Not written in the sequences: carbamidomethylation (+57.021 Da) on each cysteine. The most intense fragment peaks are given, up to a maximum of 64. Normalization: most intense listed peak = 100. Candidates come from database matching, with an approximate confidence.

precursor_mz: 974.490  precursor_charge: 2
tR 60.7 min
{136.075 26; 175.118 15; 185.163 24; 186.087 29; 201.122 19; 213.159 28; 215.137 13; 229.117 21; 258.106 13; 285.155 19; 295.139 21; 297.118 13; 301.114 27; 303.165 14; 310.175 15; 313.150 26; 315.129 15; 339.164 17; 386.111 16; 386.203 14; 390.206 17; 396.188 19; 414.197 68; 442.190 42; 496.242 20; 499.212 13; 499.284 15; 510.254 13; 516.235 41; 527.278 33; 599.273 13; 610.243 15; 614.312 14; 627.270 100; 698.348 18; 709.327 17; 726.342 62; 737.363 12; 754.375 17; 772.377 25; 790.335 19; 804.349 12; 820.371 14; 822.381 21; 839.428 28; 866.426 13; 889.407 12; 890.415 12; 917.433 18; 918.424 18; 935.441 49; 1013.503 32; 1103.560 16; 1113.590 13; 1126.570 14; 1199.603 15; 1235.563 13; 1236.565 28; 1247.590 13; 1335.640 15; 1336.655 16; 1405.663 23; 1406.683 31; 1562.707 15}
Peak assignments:
229.117: b2 +LD
414.197: b4 +GQ
527.278: b5 +I
614.312: b6 +S
772.377: b8 +SA
935.441: b9 +Y
1247.590: b12 +PSQ
396.188: b4-H2O
510.254: b5-NH3
754.375: b8-H2O
917.433: b9-H2O
918.424: b9-NH3
201.122: a2
386.203: a4
499.284: a5
285.155: internal GQV
295.139: internal PSQ-H2O
297.118: internal QEG-H2O
301.114: internal DGQ
313.150: internal PSQ
315.129: internal QEG
442.190: internal PSQE
499.212: internal PSQEG
627.270: internal PSQEGQ
136.075: imm Y
Candidate sequences:
* LDGQISSAYPSQEGQVLVG - favoured, 80%

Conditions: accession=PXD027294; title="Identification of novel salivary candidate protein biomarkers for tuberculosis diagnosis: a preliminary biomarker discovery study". The sample originates from Homo sapiens. Proteins were digested with trypsin. Fragmentation: HCD; instrument: Q Exactive.